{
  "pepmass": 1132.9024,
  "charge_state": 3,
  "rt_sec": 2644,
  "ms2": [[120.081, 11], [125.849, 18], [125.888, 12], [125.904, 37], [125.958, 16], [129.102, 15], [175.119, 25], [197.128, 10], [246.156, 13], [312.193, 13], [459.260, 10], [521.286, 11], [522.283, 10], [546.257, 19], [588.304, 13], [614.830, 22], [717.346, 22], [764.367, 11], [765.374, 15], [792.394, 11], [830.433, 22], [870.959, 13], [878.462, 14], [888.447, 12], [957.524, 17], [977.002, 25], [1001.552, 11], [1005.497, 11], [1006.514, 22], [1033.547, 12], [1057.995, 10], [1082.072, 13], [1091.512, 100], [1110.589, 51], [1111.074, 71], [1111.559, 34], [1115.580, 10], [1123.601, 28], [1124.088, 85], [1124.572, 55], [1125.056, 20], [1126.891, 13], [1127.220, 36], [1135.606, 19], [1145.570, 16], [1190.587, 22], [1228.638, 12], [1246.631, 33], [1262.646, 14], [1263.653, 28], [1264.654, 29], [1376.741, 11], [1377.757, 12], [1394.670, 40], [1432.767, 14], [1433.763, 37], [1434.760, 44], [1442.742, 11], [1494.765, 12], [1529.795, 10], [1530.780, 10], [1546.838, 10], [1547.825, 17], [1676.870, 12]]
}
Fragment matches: y(1) +R (175.12); y(6) (792.39); y(9) +PSD (1091.51); y(9)^2+ (546.26); y(10) +V (1190.59); y(12) +GF (1394.67); b(8) (957.52); b(10) +GM (1145.57); b(11) +T (1246.63); b(13) +PV (1442.74); b(16)^2+ +LQG (870.96); b(11)-H2O (1228.64); parent-H2O^3+ (1126.89); parent-NH3^3+ (1127.22); immonium F (120.08)
Top candidate: IVSRMEQLGMTPVLQGYVGFVPSDFQENVR
Match confidence: 0.90
Other candidates: nothing close
Calculated mass: 3395.7006 Da | Intensity explained: 27% | Bond coverage: 10 of 29 | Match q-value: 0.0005 | Observed mass: 3395.685 Da
Likely also present: TPIFEELGIEKQINEAFQR, charge 2, m/z 1131.59; its peaks: b(3) (312.19); b(4) (459.26); y(4) (521.29); b(5) (588.30); b(6) (717.35); y(6) (764.37); b(7) (830.43); y(10) (1262.65)

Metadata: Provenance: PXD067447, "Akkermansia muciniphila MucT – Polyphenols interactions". The biological material was derived from Akkermansia muciniphila ATCC BAA-835. The sample: strain: MucT (ATCC BAA-835); material: cells; medium: basal medium; treatment: vehicle control; time: 21 h. Enzyme: trypsin. MS instrument: Orbitrap Exploris 480 | fragmentation: HCD.